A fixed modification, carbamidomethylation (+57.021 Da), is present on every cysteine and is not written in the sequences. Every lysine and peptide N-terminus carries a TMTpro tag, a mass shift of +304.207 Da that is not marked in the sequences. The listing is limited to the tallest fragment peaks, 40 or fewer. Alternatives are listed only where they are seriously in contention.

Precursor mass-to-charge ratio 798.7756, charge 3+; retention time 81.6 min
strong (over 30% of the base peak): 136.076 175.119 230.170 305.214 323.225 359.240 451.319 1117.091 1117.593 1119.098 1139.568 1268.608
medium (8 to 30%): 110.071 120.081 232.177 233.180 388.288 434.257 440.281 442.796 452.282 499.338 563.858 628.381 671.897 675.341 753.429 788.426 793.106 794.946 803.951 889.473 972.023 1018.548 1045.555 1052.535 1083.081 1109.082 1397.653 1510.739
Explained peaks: {"120.081": "Imm-F", "136.076": "Imm-Y", "175.119": "y1", "305.214": "whole tag", "359.240": "y3", "442.796": "b2²⁺", "452.282": "b1", "499.338": "b3²⁺", "563.858": "b4²⁺", "628.381": "b5²⁺", "671.897": "b6²⁺", "675.341": "y6", "753.429": "b7²⁺", "788.426": "y7", "793.106": "precursor-NH3³⁺", "794.946": "b8-H2O²⁺", "803.951": "b8²⁺", "889.473": "y8", "972.023": "y14²⁺", "1018.548": "b12²⁺", "1052.535": "y9", "1139.568": "y10", "1268.608": "y11", "1397.653": "y12", "1510.739": "y13"}
Assignment: FKLEESYTLNSDLAR (very high)
Modifications: only the fixed ones; Molecular formula: C95[13C]14H174N22[15N]4O33; Calculated monoisotopic mass: 2393.3088 Da; Mass error: -1.6 ppm; From protein: Leukocyte elastase inhibitor (SERPINB1, P30740); Measured neutral mass: 2393.305 Da

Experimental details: The specimen is from Homo sapiens. Protease used: trypsin. Run on Orbitrap Exploris 480, fragmented with HCD.